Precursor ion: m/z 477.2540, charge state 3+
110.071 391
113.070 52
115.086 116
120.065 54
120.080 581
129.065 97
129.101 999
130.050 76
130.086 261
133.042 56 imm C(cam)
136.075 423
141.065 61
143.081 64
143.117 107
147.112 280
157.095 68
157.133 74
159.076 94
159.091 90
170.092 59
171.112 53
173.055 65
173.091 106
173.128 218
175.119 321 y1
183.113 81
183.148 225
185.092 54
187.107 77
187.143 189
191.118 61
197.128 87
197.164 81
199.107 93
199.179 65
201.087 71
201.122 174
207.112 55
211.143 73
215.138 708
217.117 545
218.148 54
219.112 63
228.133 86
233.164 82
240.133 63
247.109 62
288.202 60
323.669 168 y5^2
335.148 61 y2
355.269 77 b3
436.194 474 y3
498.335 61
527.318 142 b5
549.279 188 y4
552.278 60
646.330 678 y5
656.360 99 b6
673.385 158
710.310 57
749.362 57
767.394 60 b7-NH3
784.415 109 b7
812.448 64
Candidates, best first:
1. KILGDEQPITC(+57.02)R (prob. 0.99)
Mods: carbamidomethylation on C11; Calculated monoisotopic mass: 1428.7395 Da; Share of listed intensity explained: 23%

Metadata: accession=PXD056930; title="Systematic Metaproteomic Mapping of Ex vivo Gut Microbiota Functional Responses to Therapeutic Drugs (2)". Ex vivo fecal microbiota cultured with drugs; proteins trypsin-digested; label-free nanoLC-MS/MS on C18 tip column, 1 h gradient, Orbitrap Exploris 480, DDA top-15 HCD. Peptides were produced with trypsin as the protease. Spectra were recorded on Orbitrap Exploris 480 using HCD fragmentation.